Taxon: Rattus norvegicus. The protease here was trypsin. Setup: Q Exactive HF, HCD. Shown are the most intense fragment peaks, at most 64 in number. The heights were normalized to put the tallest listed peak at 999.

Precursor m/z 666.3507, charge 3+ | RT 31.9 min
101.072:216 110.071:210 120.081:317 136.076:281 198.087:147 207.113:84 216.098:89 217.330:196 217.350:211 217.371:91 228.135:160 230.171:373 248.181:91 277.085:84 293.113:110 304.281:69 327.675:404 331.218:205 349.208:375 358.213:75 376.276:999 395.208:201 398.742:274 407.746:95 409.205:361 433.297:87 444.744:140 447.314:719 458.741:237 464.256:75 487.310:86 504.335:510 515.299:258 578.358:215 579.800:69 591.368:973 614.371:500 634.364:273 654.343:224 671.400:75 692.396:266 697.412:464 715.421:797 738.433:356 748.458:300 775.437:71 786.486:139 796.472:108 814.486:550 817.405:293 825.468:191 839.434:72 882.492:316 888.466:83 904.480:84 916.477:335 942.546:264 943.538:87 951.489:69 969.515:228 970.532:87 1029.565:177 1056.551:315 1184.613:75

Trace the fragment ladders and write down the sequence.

For precursor m/z 666.3507 and charge 3+: neutral mass 1996.030 Da.

Beginning at water plus a proton (19.018), read the y ions from the C-terminus:
y1 376.276: +357.258 = K(+229.16)
y2 447.314: +71.038 = A
y3 578.358: +131.044 = M
y4 692.396: +114.038 = N
y5 839.434: +147.038 = M(+15.99)
From the end of the y ladder to the whole peptide (MH+): 1157.60 = an unassigned stretch

Beginning at a proton (1.007), read the b ions from the N-terminus:
b1 331.218: +330.211 = T with the terminal +229.16
b(n) 654.343: +323.125 = a gap that fits H + W (order open)
b(n) 817.405: +163.062 = Y
b(n) 916.477: +99.072 = V
b(n) 1029.565: +113.088 = L/I

From b 1029.565, y 839.434 and the neutral mass: 129.05 = E

Partial sequence: (+229.16)-T[323.125]YVLEM(+15.99)NMAK(+229.16). I and L are not distinguished.

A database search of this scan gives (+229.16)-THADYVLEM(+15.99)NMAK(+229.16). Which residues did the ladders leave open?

323.125 Da is HAD, whose residues add up to 323.123.
Peptide mass: 1996.016 Da (calculated).

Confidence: very high
Peak assignments: 110.071: imm(H), 136.076: imm(Y), 230.171: whole tag, 327.675: b4++, 331.218: b1+, 376.276: y1+, 409.205: b5++, 447.314: y2+, 458.741: b6++, 578.358: y3+, 579.800: b8++, 654.343: b4+, 692.396: y4+, 775.437: y5-CH4SO+, 817.405: b5+, 839.434: y5+, 904.480: y6-CH4SO+, 916.477: b6+, 1029.565: b7+
Looks chimeric with: (+229.16)-TPSVTVQSSGSFSQK(+229.16), 3+, precursor 666.70. Ions: 504.335: y2+, 591.368: y3+, 614.371: b4+, 715.421: b5+, 738.433: y4+, 814.486: b6+, 825.468: y5+, 882.492: y6+, 942.546: b7+, 1056.551: y8+, 1184.613: y9+